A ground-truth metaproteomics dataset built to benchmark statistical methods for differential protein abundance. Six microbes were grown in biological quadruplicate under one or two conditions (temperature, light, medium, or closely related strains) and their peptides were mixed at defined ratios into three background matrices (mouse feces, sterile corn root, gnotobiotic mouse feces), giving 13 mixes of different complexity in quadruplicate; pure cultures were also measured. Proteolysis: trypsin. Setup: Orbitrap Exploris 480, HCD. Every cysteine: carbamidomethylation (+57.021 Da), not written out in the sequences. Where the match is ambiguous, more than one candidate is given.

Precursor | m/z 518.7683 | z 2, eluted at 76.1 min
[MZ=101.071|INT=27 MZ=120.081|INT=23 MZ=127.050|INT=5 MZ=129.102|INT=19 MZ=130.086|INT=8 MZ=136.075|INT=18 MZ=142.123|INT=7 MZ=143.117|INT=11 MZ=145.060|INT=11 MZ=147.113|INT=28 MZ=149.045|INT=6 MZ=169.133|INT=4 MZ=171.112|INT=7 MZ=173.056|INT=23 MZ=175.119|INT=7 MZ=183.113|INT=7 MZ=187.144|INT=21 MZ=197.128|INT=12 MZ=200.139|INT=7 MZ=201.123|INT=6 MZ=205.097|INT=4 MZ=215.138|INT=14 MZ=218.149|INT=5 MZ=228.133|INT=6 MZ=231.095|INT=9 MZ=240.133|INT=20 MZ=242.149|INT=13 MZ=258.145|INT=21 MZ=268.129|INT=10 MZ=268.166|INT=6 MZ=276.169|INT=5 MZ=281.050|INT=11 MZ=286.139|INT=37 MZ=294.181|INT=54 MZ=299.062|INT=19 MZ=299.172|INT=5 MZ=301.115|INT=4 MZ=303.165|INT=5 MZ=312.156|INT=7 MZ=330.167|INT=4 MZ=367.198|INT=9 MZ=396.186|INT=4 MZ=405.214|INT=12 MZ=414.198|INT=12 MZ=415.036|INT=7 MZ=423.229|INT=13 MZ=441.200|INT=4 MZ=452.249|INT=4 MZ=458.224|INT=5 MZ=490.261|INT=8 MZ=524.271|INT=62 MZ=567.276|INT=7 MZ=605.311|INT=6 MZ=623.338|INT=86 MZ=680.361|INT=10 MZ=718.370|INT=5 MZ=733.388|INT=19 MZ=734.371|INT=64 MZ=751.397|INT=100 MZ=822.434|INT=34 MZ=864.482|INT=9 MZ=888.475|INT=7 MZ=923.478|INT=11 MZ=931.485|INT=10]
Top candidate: DGLQVTEFK
Certainty: 99%
Also possible: -
Formula: C46H73N11O16
Backbone bonds with an ion: 6 of 8
Measured neutral mass: 1035.522 Da
Peak assignments: 751.397 (y6), 623.338 (y5), 734.371 (y6-NH3), 524.271 (y4), 294.181 (y2), 286.139 (b3), 147.113 (y1), 101.071 (imm Q), 173.056 (b2), 120.081 (imm F), 258.145 (a3), 129.102 (y1-H2O), 733.388 (y6-H2O), 242.149 (internal LQ), 414.198 (b4), 405.214 (y3-H2O), 145.060 (a2), 143.117 (internal GL-CO), 268.129 (b3-H2O), 231.095 (internal TE), 864.482 (y7), 367.198 (y6-H2O^2), 130.086 (y1-NH3), 183.113 (internal VT-H2O), 312.156 (internal VTE-H2O), 200.139 (internal QV-CO), 171.112 (internal GL), 228.133 (internal QV), 201.123 (internal VT), 458.224 (internal QVTE), 303.165 (y5-H2O^2), 276.169 (y2-H2O), 299.172 (internal GLQ), 452.249 (y8-H2O^2), 396.186 (b4-H2O), 330.167 (internal VTE)
Probably co-isolated: LTAALDSFAK [z=2] - 215.138 (b2), 218.149 (y2), 567.276 (y5), 680.361 (y6), 822.434 (y8), 923.478 (y9)